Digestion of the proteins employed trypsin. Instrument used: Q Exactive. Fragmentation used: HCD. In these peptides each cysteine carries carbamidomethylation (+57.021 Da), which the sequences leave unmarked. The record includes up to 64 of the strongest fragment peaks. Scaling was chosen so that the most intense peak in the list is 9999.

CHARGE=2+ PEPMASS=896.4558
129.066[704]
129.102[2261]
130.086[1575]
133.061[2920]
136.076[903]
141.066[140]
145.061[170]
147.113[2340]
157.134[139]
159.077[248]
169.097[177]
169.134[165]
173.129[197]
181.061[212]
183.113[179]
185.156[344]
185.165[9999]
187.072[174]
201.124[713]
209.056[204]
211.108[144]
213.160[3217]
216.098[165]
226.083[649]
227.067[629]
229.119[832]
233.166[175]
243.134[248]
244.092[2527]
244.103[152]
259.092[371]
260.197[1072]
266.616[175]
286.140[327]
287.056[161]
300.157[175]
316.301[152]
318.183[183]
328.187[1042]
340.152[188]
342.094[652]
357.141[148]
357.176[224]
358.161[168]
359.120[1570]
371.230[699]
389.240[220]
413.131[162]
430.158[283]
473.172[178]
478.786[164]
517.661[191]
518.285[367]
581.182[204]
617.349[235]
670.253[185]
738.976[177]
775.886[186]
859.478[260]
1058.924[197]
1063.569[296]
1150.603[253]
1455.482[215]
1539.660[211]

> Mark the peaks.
[(147.113, "y1 +K"), (260.197, "y2 +L"), (389.240, "y3 +E"), (518.285, "y4 +E"), (617.349, "y5 +V"), (859.478, "y7 +IE"), (1063.569, "y9 +GF"), (1150.603, "y10 +S"), (213.160, "b2 +VI"), (328.187, "b3 +D"), (129.102, "y1-H2O"), (130.086, "y1-NH3"), (371.230, "y3-H2O"), (185.165, "a2"), (141.066, "internal AS-H2O"), (145.061, "internal SG"), (159.077, "internal AS"), (187.072, "internal DA"), (201.124, "internal ID-CO"), (216.098, "internal ASG"), (229.119, "internal ID"), (243.134, "internal IE"), (244.092, "internal DQ"), (259.092, "internal EE"), (318.183, "internal GFI"), (340.152, "internal EVE-H2O"), (357.176, "internal IDQ"), (358.161, "internal EVE"), (359.120, "internal DQD"), (430.158, "internal DQDA")]

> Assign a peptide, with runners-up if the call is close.
- VIDQDASGFIEVEELK (0.99)

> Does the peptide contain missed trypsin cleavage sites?
No missed cleavages.

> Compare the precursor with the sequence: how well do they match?
The m/z calculates to 896.4542, so the error is +1.8 ppm.